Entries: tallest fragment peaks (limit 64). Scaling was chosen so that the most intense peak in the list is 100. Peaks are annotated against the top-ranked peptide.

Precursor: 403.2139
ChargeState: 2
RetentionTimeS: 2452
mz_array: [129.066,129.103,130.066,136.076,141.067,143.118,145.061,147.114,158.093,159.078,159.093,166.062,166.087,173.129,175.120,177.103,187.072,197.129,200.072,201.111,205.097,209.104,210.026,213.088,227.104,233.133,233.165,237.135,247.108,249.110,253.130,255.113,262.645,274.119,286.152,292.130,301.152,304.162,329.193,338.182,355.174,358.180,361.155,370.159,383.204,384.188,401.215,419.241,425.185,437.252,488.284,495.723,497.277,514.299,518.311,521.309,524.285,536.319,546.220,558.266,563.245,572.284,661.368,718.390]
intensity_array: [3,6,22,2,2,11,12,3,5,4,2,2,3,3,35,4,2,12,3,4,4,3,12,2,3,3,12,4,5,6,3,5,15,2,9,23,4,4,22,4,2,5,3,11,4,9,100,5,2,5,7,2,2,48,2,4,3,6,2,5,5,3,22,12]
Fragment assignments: {"175.120": "y1 +R", "304.162": "y2 +E", "401.215": "y3 +P", "514.299": "y4 +L", "661.368": "y5 +F", "718.390": "y6 +G", "145.061": "b2 +SG", "292.130": "b3 +F", "158.093": "y1-NH3", "286.152": "y2-H2O", "383.204": "y3-H2O", "384.188": "y3-NH3", "497.277": "y4-NH3", "274.119": "b3-H2O", "177.103": "int(GF-CO)", "205.097": "int(GF)", "227.104": "int(PE)"}
Best hit: SGFLPER - 0.99
Monoisotopic mass: 804.4130 Da
Cleavages seen: 6 of 6
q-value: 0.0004
Organism: Chlamydomonas reinhardtii

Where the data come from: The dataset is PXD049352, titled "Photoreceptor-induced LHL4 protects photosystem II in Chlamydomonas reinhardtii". The sample was obtained from Chlamydomonas reinhardtii. Mildly lysed cells crosslinked with DMTMM, thylakoids purified and separated by BN-PAGE; LHL4 bands excised, re-crosslinked, in-gel digested; 180 min LC gradient, Orbitrap Exploris 480, stepped HCD, charge 3-8. Proteolytic enzyme: trypsin. These spectra were measured on Orbitrap Exploris 480.